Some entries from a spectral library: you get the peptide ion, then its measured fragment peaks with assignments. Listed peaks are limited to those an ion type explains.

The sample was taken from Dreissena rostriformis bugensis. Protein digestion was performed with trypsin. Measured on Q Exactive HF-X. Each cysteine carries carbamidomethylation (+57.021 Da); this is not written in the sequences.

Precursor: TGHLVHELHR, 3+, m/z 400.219
* 102.0553 12 (imm. E)
* 110.0715 100 (imm. H)
* 112.0877 4 (imm. R-NH3)
* 131.0813 10 (a2)
* 156.5929 6 (y2++)
* 159.0764 4 (b2)
* 167.0932 5 (internal GH-CO)
* 175.1190 52 (y1)
* 195.0882 24 (internal GH)
* 223.1552 13 (internal HL-CO)
* 237.1349 5 (internal VH)
* 251.1508 19 (internal HL)
* 267.1091 6 (internal HE)
* 268.6506 9 (y4-H2O++)
* 278.1241 8 (b3-H2O)
* 296.1354 12 (b3)
* 308.1714 14 (internal GHL)
* 312.1772 24 (y2)
* 323.1757 7 (b6++)
* 346.1858 32 (y5++)
* 347.5289 19 (y8+++)
* 350.2186 8 (internal HLV)
* 366.5359 9 (y9+++)
* 380.1918 5 (internal HEL)
* 387.6972 4 (b7++)
* 391.2130 4 (b4-H2O)
* 395.7170 9 (y6++)
* 409.2182 8 (b4)
* 425.2624 34 (y3)
* 452.2589 10 (y7++)
* 508.2850 8 (b5)
* 520.7896 7 (y8++)
* 549.3010 5 (y9++)
* 554.3049 42 (y4)
* 691.3682 24 (y5)
* 790.4337 20 (y6)
* 903.5081 10 (y7)
ID confidence: 99%